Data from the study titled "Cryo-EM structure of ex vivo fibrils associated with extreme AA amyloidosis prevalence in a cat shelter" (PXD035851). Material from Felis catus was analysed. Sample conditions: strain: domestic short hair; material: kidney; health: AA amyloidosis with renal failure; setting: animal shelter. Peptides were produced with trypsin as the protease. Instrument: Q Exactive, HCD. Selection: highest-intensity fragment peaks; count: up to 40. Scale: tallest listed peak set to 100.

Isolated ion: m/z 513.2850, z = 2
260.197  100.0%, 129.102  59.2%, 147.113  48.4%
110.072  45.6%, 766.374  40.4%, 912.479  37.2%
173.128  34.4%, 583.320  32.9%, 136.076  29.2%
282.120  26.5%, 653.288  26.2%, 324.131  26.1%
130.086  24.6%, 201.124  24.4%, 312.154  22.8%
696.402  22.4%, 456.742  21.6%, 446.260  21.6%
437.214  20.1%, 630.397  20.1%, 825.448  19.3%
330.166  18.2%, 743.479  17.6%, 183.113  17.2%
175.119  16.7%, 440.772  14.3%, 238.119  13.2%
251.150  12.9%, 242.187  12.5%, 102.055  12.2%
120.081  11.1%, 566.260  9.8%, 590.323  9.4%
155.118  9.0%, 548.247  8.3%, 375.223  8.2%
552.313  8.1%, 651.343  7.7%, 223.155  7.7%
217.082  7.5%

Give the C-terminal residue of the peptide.
Lysine (K)

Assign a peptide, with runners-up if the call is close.
LSELHADLK 99%

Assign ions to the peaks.
260.20 -> y2; 129.10 -> y1-H2O; 147.11 -> y1; 110.07 -> imm. H; 766.37 -> b7; 912.48 -> y8; 173.13 -> a2; 583.32 -> y5; 324.13 -> int. HAD; 130.09 -> y1-NH3; 201.12 -> b2; 312.15 -> b3-H2O; 696.40 -> y6; 456.74 -> y8 2+; 446.26 -> y4; 437.21 -> int. LHAD; 825.45 -> y7; 330.17 -> b3; 183.11 -> b2-H2O; 251.15 -> int. LH; 242.19 -> y2-H2O; 102.06 -> imm. E; 375.22 -> y3; 651.34 -> b6; 223.16 -> int. LH-CO; 217.08 -> int. SE

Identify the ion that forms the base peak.
The ion y2 accounts for m/z 260.197: the last 2 residues (LK), charge 1+.

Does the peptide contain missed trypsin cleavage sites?
No, none.

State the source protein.
LDL receptor related protein associated protein 1 (LRPAP1, A0ABI7ZB08), residues 176 to 184.

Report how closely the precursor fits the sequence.
That is an error of +0.1 ppm, since the calculated m/z is 513.2849.